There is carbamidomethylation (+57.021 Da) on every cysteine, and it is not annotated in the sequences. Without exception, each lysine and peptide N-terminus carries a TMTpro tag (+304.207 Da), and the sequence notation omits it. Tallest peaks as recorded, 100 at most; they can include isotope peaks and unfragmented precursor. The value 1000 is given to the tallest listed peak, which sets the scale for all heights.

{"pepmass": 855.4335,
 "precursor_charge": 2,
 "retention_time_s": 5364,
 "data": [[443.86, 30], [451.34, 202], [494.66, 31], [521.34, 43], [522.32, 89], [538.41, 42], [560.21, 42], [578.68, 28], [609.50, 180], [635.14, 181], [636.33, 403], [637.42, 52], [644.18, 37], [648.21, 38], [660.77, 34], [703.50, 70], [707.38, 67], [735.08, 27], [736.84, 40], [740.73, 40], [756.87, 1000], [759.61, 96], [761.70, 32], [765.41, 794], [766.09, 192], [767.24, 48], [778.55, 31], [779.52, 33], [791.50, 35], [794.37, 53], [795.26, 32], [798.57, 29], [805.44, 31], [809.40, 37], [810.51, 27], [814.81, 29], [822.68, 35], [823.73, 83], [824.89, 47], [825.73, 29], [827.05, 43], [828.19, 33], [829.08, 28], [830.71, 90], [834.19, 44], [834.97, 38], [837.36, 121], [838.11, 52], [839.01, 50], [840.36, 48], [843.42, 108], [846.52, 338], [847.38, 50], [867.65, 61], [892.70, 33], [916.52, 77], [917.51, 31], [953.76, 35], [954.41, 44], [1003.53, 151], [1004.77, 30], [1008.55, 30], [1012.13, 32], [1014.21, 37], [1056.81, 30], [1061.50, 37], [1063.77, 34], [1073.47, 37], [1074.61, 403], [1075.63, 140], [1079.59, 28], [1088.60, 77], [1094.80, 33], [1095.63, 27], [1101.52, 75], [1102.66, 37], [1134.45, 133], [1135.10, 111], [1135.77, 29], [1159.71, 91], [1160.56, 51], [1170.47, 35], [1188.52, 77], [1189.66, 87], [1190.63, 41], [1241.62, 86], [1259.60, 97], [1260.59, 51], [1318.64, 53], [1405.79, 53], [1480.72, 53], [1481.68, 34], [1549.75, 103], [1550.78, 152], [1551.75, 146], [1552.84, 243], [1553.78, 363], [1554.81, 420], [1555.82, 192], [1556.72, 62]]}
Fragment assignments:
ion	m/z
y1	451.34
y2	522.32
y3	609.50
y5	916.52
y6	1003.53
y7	1074.61
y8	1189.66
y9	1318.64
b2	521.34
b3	636.33
b4	707.38
b5	794.37
b6	954.41
b7	1101.52
b8	1188.52
b9	1259.60
b8-H2O	1170.47
b9-H2O	1241.62
prec-H2O++	846.52
b3 isotope	637.42
b5 isotope	795.26
y5 isotope	917.51
y7 isotope	1075.63
b7 isotope	1102.66
y8 isotope	1190.63
b9 isotope	1260.59
ID: SEDASCFSAK 99%
Modified residues: only the fixed ones | Molecular formula: C60[13C]14H118N14[15N]4O25S | Calculated mass: 1708.8587 Da | Error: -3.7 ppm | Bonds covered: 9 of 9 | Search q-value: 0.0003 | Protein's organism: Homo sapiens | Measured neutral mass: 1708.852 Da | Order not shown by the fragments: none

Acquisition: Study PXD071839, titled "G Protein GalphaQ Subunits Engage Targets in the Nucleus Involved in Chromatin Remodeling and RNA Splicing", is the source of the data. The sample material stems from Homo sapiens. Sample details: strain: HEK293A; material: cells; extract: streptavidin pulldown of biotinylated proteins; multiplexed conditions: Galphaq(Q209L)-TurboID, Galphaq(wild type)-TurboID, TurboID-CaaX control. Proteolytic enzyme: trypsin. Recorded with CID fragmentation (instrument: Orbitrap Fusion). Fragment m/z values are accurate only to about 0.5.